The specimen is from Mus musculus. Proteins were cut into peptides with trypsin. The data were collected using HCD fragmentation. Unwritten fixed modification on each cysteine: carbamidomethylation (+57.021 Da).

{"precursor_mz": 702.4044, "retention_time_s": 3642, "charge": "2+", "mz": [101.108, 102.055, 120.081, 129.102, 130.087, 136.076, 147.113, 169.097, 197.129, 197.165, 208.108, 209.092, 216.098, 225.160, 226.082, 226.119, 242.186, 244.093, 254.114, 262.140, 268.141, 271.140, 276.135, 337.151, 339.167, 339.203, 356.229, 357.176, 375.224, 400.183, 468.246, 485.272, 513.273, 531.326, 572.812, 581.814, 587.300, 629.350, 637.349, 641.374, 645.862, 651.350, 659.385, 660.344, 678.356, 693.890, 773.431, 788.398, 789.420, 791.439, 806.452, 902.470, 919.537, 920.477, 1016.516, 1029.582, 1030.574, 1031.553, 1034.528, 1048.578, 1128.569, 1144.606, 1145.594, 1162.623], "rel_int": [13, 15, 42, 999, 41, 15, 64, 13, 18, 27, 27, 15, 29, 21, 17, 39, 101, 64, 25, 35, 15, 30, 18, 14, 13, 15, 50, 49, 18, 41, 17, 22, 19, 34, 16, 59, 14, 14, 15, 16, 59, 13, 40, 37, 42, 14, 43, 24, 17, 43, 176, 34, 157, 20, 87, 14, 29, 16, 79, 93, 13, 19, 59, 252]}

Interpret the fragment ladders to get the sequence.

The precursor appears at m/z 702.4044 with charge 2+; its neutral mass is 1402.794 Da.

y ions: C-terminus first, starting mass water plus a proton (19.018):
y1 147.113: +128.095 = K
y2 262.140: +115.027 = D
y3 375.224: +113.084 = L/I
y4 531.326: +156.102 = R
y5 659.385: +128.059 = Q
y6 806.452: +147.067 = F
y7 919.537: +113.085 = L/I
y8 1048.578: +129.041 = E
y9 1162.623: +114.045 = N
From the last y ion to the intact peptide (MH+): 241.18 = a gap, perhaps K + L/I

Take a proton (1.007) as the start and read the b series from the N-terminus:
b2 242.186: +241.179 = a gap, perhaps K + L/I
b3 356.229: +114.043 = N
b4 485.272: +129.043 = E
b? 1029.582: +544.310 = a gap of unknown composition
From the last b ion to the whole peptide (MH+ - H2O): 356.21 = a gap of unknown composition

So far the sequence reads <gap 241.179>NELFQRLDK, with masses in place of the unread parts. Mass does not tell L from I, so L stands for either.

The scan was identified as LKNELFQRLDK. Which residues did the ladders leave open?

241.179 = LK (calculated 241.179)
Calculated mass 1402.793 Da; observed 1402.794 Da.

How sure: 99%
Marked peaks: y1 (147.113), y2 (262.140), y3 (375.224), y4 (531.326), y5 (659.385), y6 (806.452), y7 (919.537), y8 (1048.578), y9 (1162.623), y9++ (581.814), y10++ (645.862), b2 (242.186), b3 (356.229), b4 (485.272), b8 (1029.582), b10++ (629.350), y1-H2O (129.102), y1-NH3 (130.087), y5-H2O (641.374), y6-NH3 (789.420), y8-H2O (1030.574), y8-NH3 (1031.553), y9-H2O (1144.606), y9-NH3 (1145.594), y9-H2O++ (572.812), y10-NH3++ (637.349), b2-NH3 (225.160), b3-NH3 (339.203), b4-NH3 (468.246), precursor-NH3++ (693.890), internal-NE-CO (216.098), internal-NE-H2O (226.082), internal-NE (244.093), internal-FQ (276.135), internal-NEL-H2O (339.167), internal-NEL (357.176), imm. K (101.108), imm. E (102.055), imm. F (120.081)